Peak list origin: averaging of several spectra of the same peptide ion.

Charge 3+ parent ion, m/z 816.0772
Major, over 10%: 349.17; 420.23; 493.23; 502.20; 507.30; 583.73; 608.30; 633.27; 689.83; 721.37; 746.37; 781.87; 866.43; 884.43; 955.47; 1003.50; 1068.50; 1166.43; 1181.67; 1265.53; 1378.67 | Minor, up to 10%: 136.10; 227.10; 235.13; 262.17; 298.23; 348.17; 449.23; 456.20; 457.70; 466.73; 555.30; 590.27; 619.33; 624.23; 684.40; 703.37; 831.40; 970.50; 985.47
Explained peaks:
  633.27 b12(2+)
  689.83 b13(2+)
  884.43 y8
  955.47 y9
  608.30 y6
  746.37 b14(2+)
  1166.43 b11
  1265.53 b12
  721.37 y7
  781.87 b15(2+)
  583.73 b11(2+)
  507.30 y5
  1003.50 b10
  1068.50 y10
  420.23 y4
  1378.67 b13
  1181.67 y11
  349.17 y3
  502.20 b10(2+)
  866.43 y8-H2O
  493.23 b10-H2O(2+)
  985.47 b10-H2O
  590.27 y6-H2O
  703.37 y7-H2O
  684.40 b7
  831.40 b8
  555.30 b6
  970.50 b18(2+)
  262.17 y2
  456.20 b5
  624.23 b12-H2O(2+)
  136.10 Imm-Y
  466.73 b9(2+)
Suggested sequence: APSAEVEM[Oxidation]TAYVLLAYLTSASSR
Match confidence: 98%
Other contenders: none found
PTMs: oxidation on M8; Formula: C107H172N26O37S; Theoretical neutral mass: 2445.2097 Da; Matched intensity: 98%; Bonds covered: 17 of 22; Source protein: Alpha-1-macroglobulin (A1m, Q63041); Residues: 1219-1241; Taxon: Rattus norvegicus

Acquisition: The sample analysed here came from Rattus norvegicus. MS2 fragmentation method: CID. Fragment m/z values are accurate only to about 0.5.